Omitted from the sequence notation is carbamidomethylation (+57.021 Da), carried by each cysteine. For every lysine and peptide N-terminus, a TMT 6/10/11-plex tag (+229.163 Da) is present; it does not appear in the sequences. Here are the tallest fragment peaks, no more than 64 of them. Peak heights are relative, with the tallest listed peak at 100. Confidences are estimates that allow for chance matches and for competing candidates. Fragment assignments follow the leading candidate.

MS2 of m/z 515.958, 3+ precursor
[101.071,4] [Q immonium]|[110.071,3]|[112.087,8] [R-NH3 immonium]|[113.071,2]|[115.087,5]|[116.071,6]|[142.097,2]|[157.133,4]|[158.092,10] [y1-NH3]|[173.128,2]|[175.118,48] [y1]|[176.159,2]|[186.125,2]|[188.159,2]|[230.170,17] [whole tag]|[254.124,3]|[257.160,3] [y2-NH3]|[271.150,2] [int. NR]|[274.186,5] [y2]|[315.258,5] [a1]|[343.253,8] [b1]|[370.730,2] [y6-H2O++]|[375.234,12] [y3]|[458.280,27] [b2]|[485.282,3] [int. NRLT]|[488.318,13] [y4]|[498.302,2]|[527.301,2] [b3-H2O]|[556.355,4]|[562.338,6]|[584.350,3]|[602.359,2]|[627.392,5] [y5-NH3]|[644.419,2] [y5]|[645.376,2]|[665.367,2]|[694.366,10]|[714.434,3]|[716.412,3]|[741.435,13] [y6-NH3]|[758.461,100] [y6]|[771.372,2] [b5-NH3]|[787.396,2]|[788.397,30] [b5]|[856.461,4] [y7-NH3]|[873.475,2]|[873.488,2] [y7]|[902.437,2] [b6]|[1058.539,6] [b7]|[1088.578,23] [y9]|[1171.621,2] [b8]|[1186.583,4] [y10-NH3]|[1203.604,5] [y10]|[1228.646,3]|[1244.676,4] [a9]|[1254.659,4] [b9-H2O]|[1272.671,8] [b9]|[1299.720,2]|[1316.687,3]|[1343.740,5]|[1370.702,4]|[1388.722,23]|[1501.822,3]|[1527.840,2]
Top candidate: IDSQDNRLTVR 99%
Elemental formula: C61[13C]4H113N20[15N]O22
Theoretical neutral mass: 1544.8474 Da
Matched intensity: 77%
Cleavages seen: 9 of 10
From protein: Uncharacterized protein (NEMVEDRAFT_v1g238064, A7RGF1)
Measured neutral mass: 1544.852 Da
Residues whose order the peaks leave open: S3-Q4

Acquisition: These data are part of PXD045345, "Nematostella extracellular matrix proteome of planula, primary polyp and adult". Taxon: Nematostella vectensis. Recorded for this sample: material: decellularized mesoglea (extracellular matrix). The digest was prepared with trypsin. Acquisition was done on Q Exactive.